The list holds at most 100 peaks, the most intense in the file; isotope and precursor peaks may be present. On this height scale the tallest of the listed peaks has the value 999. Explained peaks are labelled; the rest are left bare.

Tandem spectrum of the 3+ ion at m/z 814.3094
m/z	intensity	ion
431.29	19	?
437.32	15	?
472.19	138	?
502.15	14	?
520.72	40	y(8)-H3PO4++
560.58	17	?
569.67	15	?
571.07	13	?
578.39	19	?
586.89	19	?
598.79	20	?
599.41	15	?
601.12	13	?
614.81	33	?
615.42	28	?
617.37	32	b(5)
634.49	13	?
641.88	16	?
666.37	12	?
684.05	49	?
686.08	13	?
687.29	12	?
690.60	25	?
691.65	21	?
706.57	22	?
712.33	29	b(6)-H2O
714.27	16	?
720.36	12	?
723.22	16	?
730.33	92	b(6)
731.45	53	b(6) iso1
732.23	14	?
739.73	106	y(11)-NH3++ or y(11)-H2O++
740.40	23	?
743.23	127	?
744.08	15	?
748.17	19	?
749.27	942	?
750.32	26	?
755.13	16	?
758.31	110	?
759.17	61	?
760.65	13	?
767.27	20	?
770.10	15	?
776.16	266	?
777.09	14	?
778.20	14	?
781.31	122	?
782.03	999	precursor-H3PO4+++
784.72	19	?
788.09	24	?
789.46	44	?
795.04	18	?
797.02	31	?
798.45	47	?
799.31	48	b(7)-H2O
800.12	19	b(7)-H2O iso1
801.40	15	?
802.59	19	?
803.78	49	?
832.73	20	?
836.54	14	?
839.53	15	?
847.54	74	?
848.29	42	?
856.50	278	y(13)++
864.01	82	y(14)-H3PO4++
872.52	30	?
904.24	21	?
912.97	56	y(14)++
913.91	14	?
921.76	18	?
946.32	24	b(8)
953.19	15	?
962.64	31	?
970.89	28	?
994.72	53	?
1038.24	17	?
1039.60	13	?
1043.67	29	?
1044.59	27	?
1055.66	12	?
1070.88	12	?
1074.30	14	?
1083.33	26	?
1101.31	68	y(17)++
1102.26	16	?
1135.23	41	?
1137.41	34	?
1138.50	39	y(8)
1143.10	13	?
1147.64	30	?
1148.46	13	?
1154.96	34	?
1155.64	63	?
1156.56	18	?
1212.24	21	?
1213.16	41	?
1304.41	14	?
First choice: (pyro)-QKDFDISEQNDS(ph)S(ph)DEEKQR (confident)
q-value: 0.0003
Species: Mus musculus
Order not fixed by the main ion series: Q1-K2, D3-D5, S7-E8, Q9-D11, S12-R19

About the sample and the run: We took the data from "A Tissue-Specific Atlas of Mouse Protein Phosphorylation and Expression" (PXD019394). Organism of origin: Mus musculus. Conditions of this sample: run type: fraction series; material: testis; extract: phosphopeptides, SCX-IMAC enrichment; fraction: 6. The protease here was trypsin. MS2 spectra: CID, acquired on LTQ Orbitrap. Fragments were measured at unit resolution, so match them within 0.5 m/z.